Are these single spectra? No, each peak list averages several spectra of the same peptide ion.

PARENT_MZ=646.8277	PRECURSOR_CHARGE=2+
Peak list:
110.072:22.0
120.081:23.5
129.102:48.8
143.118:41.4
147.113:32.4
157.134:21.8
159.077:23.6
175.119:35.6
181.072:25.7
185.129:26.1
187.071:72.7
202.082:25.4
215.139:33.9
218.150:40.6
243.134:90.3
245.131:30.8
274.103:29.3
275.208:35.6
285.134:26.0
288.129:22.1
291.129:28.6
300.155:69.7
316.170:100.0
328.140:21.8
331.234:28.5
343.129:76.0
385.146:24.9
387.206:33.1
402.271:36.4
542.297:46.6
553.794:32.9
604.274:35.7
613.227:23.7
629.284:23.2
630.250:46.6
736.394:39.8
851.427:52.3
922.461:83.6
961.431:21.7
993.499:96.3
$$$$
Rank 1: GEIAADFAQDKK (confidence 99%)
Modified residues: none
Molecular formula: C56H89N15O20
Monoisotopic mass: 1291.6408 Da
Protein match: N-methyl-L-tryptophan oxidase (solA, P40874)
Position in protein: 347-358
Protein's organism: Escherichia coli
Labelled peaks: [(993.499, "y9"), (922.461, "y8"), (187.071, "b2"), (300.155, "b3"), (851.427, "y7"), (129.102, "y1-18"), (736.394, "y6"), (275.208, "y2"), (553.794, "y10(2+)"), (147.113, "y1"), (159.077, "a2"), (120.081, "immonium F")]

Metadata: The analysed material came from Escherichia coli. Ion dissociation was performed by HCD.